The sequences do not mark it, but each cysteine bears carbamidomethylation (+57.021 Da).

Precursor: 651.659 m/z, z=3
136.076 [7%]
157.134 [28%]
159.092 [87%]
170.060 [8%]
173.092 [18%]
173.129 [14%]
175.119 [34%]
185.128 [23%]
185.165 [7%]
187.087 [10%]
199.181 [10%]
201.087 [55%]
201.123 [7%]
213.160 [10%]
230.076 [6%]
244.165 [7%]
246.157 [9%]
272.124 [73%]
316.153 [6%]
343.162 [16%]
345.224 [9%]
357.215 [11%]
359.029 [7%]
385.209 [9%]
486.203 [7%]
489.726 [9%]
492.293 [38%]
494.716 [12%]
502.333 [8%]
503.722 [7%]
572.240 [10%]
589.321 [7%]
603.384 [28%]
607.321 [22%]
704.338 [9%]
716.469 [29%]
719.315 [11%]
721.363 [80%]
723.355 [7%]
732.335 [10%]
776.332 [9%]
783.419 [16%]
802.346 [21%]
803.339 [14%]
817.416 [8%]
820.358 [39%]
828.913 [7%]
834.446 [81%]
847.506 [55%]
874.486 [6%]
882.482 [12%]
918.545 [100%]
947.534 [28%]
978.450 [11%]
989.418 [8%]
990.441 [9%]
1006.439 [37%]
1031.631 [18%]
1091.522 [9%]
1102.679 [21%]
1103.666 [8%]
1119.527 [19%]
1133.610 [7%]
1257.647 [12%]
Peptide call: QGRDDFTWLINDFVAR (very high, 99%)
Molecular formula: C88H129N25O26
Calculated mass: 1951.9541 Da
From protein: Roadblock/LAMTOR2 domain-containing protein (FRAAL1813, Q0RPR6)
Residues: 12-27
Organism: Frankia alni
Order not shown by the fragments: Q1-D5
Fragment ions: 159.092 is Imm-W, 834.446 is y7, 721.363 is y6, 820.358 is b7, 492.293 is y4, 1006.439 is b8, 175.119 is y1, 947.534 is y8, 607.321 is y5, 802.346 is b7-H2O, 1119.527 is b9, 343.162 is int IND, 803.339 is b7-NH3, 494.716 is b8-H2O(2+), 719.315 is b6, 978.450 is a8, 572.240 is b5, 704.338 is y6-NH3, 345.224 is y3, 246.157 is y2, 1091.522 is a9, 817.416 is y7-NH3, 989.418 is b8-NH3, 1133.610 is y9, 503.722 is b8(2+), 230.076 is int ND
Probably mixed in: AEAIAMITTLLR, charge 2, m/z 651.88; its peaks: 201.087 is b2, 272.124 is b3, 385.209 is b4, 502.333 is y4, 603.384 is y5, 716.469 is y6, 847.506 is y7, 918.545 is y8, 1031.631 is y9

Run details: The sample was prepared from Frankia alni ACN14a. Conditions of this sample: strain: ACN14a. Digestion: trypsin. Instrument for these spectra: Q Exactive.